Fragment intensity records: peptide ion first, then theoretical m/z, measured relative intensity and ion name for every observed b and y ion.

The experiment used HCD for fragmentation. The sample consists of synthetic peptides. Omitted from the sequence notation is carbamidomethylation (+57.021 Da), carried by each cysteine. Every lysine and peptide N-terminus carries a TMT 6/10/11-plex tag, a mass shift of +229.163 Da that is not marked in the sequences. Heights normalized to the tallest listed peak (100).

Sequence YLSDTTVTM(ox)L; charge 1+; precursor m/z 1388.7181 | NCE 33
279.137: 4 (y2)
380.185: 6 (y3)
393.234: 49 (b1)
506.318: 39 (b2)
593.350: 21 (b3)
708.377: 100 (b4)
809.424: 39 (b5)
910.472: 81 (b6)
1009.540: 60 (b7)
1110.588: 37 (b8)
1257.623: 3 (b9)

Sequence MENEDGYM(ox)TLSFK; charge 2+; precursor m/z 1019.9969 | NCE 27
361.211: 20 (b1)
376.276: 41 (y1)
490.253: 26 (b2)
523.344: 24 (y2)
604.296: 11 (b3)
610.376: 32 (y3)
723.460: 13 (y4)
733.339: 17 (b4)
824.508: 10 (y5)
848.366: 100 (b5)
905.387: 7 (b6)
971.543: 6 (y6)
1068.451: 12 (b7)
1191.628: 34 (y8)
1215.486: 5 (b8)
1306.655: 8 (y9)
1429.618: 6 (b10)

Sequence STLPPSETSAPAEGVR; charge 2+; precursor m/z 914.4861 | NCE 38
175.119: 17 (y1)
317.202: 28 (b1)
331.209: 29 (y3)
418.250: 100 (b2)
460.251: 2 (y4)
531.334: 83 (b3)
600.796: 3 (y12^2)
628.341: 16 (y6)
649.323: 32 (y13^2)
699.378: 8 (y7)
786.410: 8 (y8)
812.472: 2 (b6)
887.458: 16 (y9)
941.514: 3 (b7)
1016.501: 3 (y10)
1042.562: 1 (b8)
1103.533: 9 (y11)
1129.594: 3 (b9)
1200.585: 23 (y12)
1297.638: 61 (y13)
1410.722: 5 (y14)
1511.770: 3 (y15)

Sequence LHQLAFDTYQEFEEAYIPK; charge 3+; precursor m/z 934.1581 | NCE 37
304.690: 5 (b3^2)
343.254: 7 (b1)
361.232: 6 (b4^2)
376.276: 23 (y1)
396.750: 12 (b5^2)
470.284: 3 (b6^2)
473.328: 100 (y2)
480.313: 6 (b2)
527.798: 12 (b7^2)
578.322: 11 (b8^2)
586.413: 11 (y3)
608.372: 9 (b3)
659.853: 3 (b9^2)
721.456: 10 (b4)
723.883: 11 (b10^2)
749.476: 9 (y4)
788.404: 17 (b11^2)
792.493: 13 (b5)
820.513: 7 (y5)
861.938: 1 (b12^2)
926.459: 4 (b13^2)
939.561: 8 (b6)
949.556: 4 (y6)
990.981: 2 (b14^2)
1054.588: 11 (b7)
1155.636: 5 (b8)
1225.667: 1 (y8)
1318.699: 6 (b9)
1446.758: 3 (b10)
1575.800: 2 (b11)

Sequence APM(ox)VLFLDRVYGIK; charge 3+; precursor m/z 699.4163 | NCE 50
301.207: 100 (b1)
376.276: 54 (y1)
398.260: 10 (b2)
482.811: 17 (y6^2)
489.360: 12 (y2)
540.324: 11 (y7^2)
545.295: 12 (b3)
546.381: 35 (y3)
596.866: 1 (y8^2)
644.364: 9 (b4)
670.400: 2 (y9^2)
709.445: 33 (y4)
726.942: 1 (y10^2)
757.448: 3 (b5)
776.477: 2 (y11^2)
808.513: 19 (y5)
898.521: 1 (y13^2)
904.516: 2 (b6)
964.614: 4 (y6)
1079.641: 1 (y7)
1192.725: 2 (y8)
1339.794: 2 (y9)
1452.878: 2 (y10)

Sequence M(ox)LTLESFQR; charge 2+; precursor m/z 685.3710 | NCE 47
175.119: 100 (y1)
303.178: 13 (y2)
377.206: 12 (b1)
450.246: 14 (y3)
490.290: 4 (b2)
537.278: 48 (y4)
591.337: 6 (b3)
666.321: 5 (y5)
704.421: 3 (b4)
779.405: 33 (y6)
833.464: 2 (b5)
880.452: 9 (y7)
993.536: 8 (y8)

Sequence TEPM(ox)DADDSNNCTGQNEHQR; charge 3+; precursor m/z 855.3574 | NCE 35
175.119: 26 (y1)
220.622: 1 (y3^2)
303.178: 36 (y2)
331.218: 12 (b1)
342.165: 2 (y5^2)
406.194: 2 (y6^2)
434.705: 8 (y7^2)
440.236: 44 (y3)
460.260: 100 (b2)
485.228: 7 (y8^2)
557.313: 8 (b3)
565.244: 6 (y9^2)
569.279: 19 (y4)
622.265: 6 (y10^2)
679.287: 3 (y11^2)
683.322: 36 (y5)
704.349: 21 (b4)
722.803: 5 (y12^2)
780.316: 3 (y13^2)
811.381: 12 (y6)
819.376: 36 (b5)
837.830: 1 (y14^2)
868.402: 66 (y7)
873.348: 2 (y15^2)
890.413: 19 (b6)
969.450: 59 (y8)
1005.440: 18 (b7)
1120.467: 20 (b8)
1129.480: 35 (y9)
1131.447: 3 (b18^2)
1207.499: 7 (b9)
1243.523: 21 (y10)
1321.542: 6 (b10)
1357.566: 8 (y11)
1435.584: 5 (b11)
1444.598: 6 (y12)
1559.625: 4 (y13)
1674.652: 3 (y14)

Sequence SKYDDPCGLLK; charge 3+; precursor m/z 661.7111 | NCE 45
317.202: 17 (b1)
337.734: 7 (b2^2)
376.276: 70 (y1)
419.265: 4 (b3^2)
476.779: 60 (b4^2)
489.360: 49 (y2)
534.292: 100 (b5^2)
582.819: 4 (b6^2)
602.444: 9 (y3)
659.465: 26 (y4)
662.834: 7 (b7^2)
674.460: 5 (b2)
691.345: 7 (b8^2)
747.887: 1 (b9^2)
819.496: 15 (y5)
916.549: 40 (y6)
952.550: 12 (b4)
1031.576: 3 (y7)
1067.577: 19 (b5)
1309.666: 2 (y9)
1381.682: 1 (b8)

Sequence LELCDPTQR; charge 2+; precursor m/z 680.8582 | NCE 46
175.119: 55 (y1)
303.178: 9 (y2)
343.254: 28 (b1)
404.225: 4 (y3)
472.297: 62 (b2)
501.278: 100 (y4)
585.381: 17 (b3)
745.412: 6 (b4)
860.439: 23 (b5)
889.420: 2 (y7)

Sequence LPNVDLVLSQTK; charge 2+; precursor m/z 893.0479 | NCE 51
343.254: 100 (b1)
376.276: 32 (y1)
440.307: 5 (b2)
477.323: 20 (y2)
509.329: 2 (y7^2)
554.350: 20 (b3)
605.382: 6 (y3)
653.418: 4 (b4)
692.414: 11 (y4)
768.445: 43 (b5)
805.498: 4 (y5)
881.529: 5 (b6)
904.567: 1 (y6)
980.598: 1 (b7)

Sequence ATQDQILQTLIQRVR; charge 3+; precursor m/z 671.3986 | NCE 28
175.119: 55 (y1)
215.648: 2 (y3^2)
274.187: 8 (y2)
279.677: 2 (y4^2)
301.207: 10 (b1)
336.219: 3 (y5^2)
392.761: 5 (y6^2)
402.255: 3 (b2)
443.285: 4 (y7^2)
507.314: 3 (y8^2)
530.314: 5 (b3)
558.347: 5 (y4)
563.856: 9 (y9^2)
620.398: 3 (y10^2)
645.341: 45 (b4)
684.428: 100 (y11^2)
741.941: 3 (y12^2)
773.399: 25 (b5)
784.515: 2 (y6)
805.970: 3 (y13^2)
856.494: 7 (y14^2)
870.004: 13 (b13^2)
885.563: 2 (y7)
886.483: 15 (b6)
919.539: 28 (b14^2)
999.567: 7 (b7)
1013.621: 3 (y8)